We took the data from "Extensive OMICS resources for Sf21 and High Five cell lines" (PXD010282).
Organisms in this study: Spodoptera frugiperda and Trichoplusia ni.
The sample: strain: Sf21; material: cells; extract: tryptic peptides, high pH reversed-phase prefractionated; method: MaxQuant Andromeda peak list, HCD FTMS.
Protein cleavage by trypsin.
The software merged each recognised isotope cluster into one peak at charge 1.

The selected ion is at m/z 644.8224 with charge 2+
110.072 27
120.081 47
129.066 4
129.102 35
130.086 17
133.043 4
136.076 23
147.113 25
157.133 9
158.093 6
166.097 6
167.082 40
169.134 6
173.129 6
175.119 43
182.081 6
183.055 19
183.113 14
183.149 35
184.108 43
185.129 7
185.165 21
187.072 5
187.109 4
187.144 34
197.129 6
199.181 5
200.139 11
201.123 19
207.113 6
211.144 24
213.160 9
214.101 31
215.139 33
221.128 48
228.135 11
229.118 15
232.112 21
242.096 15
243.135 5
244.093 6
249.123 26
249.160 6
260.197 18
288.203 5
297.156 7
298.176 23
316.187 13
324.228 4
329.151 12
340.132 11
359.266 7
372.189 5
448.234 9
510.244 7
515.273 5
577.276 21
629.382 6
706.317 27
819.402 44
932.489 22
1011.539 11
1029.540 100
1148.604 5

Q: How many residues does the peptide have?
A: Length: 10 residues.

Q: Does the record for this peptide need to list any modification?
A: Yes, as follows: carbamidomethylation on C8.

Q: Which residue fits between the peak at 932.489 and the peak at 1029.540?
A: The residue mass of proline (P) is 97.053, which matches the gap of 97.051.

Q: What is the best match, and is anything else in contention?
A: QMPLLEEC(cam)LR
Probability: 99%

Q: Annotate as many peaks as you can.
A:
* 133.04 = imm. C(cam)
* 158.09 = y1-NH3+
* 175.12 = y1+
* 232.11 = a2+
* 242.10 = b2-H2O+
* 288.20 = y2+
* 324.23 = PLL internal
* 340.13 = b3-NH3+
* 448.23 = y3+
* 515.27 = y8++
* 577.28 = y4+
* 706.32 = y5+
* 819.40 = y6+
* 932.49 = y7+
* 1029.54 = y8+

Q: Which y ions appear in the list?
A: y1, y2, y3, y4, y5, y6, y7 and y8.

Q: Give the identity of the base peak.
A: m/z 1029.540: y8+, the last 8 residues (PLLEECLR), charge 1+.